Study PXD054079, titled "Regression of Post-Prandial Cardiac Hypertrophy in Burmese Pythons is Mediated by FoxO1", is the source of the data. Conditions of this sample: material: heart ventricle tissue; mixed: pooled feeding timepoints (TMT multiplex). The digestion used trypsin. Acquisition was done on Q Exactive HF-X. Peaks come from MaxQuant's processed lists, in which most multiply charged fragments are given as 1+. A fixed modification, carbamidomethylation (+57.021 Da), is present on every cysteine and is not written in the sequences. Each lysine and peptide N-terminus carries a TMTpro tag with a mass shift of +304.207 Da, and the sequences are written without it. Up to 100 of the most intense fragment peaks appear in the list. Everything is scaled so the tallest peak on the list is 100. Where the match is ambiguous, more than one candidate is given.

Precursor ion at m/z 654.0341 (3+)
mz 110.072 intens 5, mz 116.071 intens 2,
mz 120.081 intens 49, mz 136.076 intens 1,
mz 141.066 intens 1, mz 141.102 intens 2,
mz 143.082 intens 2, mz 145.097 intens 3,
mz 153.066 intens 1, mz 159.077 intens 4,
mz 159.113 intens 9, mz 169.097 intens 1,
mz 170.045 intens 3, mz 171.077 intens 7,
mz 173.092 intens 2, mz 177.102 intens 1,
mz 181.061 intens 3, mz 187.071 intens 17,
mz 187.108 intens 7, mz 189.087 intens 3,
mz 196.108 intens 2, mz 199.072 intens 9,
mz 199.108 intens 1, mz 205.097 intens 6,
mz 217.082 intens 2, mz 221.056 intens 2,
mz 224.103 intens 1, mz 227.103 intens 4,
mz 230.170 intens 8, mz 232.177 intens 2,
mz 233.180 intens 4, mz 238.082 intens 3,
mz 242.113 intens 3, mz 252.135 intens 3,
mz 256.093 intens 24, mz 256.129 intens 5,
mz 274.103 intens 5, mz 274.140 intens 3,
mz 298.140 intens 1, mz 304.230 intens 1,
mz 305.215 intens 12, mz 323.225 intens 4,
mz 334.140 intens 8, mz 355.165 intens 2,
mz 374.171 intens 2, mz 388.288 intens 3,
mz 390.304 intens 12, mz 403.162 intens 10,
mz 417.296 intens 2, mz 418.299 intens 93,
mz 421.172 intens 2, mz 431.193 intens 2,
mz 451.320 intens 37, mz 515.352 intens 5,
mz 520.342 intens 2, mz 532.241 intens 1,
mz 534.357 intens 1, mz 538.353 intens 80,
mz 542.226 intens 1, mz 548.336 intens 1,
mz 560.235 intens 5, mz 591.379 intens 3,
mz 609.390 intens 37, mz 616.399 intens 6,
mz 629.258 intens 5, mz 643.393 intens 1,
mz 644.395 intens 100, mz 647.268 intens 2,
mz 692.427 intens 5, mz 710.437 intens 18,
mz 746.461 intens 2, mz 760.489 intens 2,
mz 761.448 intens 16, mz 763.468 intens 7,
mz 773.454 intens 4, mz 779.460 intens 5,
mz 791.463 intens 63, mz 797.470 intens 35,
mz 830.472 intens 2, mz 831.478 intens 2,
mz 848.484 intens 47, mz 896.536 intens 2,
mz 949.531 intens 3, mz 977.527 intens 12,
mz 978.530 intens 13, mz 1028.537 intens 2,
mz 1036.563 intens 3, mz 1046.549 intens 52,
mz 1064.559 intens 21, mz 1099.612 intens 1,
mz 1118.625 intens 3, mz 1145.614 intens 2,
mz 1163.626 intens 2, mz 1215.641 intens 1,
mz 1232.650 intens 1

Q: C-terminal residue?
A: Lysine, written K.

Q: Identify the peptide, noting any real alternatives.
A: LPEFGESVSTASK
Match probability: 99%

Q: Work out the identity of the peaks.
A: 120.08: imm(F); 141.07: internal AS-H2O; 145.10: internal TA-CO; 159.08: internal AS; 159.11: internal SV-CO; 169.10: internal SV-H2O; 171.08: internal ST-H2O; 173.09: internal TA; 177.10: internal FG-CO; 187.07: internal GE; 187.11: internal SV; 189.09: internal ST; 199.07: internal ES-H2O; 199.11: internal PE-CO; 205.10: internal FG; 217.08: internal ES; 227.10: internal PE; 256.09: internal GES-H2O; 256.13: internal SVS-H2O; 274.10: internal GES; 274.14: internal SVS; 305.22: tag ion; 334.14: internal EFG; 374.17: internal PEF; 390.30: a1; 418.30: b1; 421.17: internal FGES; 431.19: internal PEFG; 451.32: y1; 515.35: b2; 520.34: y2-H2O; 538.35: y2; 560.24: internal PEFGE; 591.38: y3-H2O; 609.39: y3; 616.40: a3; 644.40: b3; 647.27: internal PEFGES; 692.43: y4-H2O; 710.44: y4; 763.47: a4; 773.45: b4-H2O; 779.46: y5-H2O; 791.46: b4; 797.47: y5; 830.47: b5-H2O; 848.48: b5; 896.54: y6; 949.53: a6; 977.53: b6; 978.53: b6 isotope; 1036.56: a7; 1046.55: b7-H2O; 1064.56: b7; 1145.61: b8-H2O; 1163.63: b8; 1232.65: b9-H2O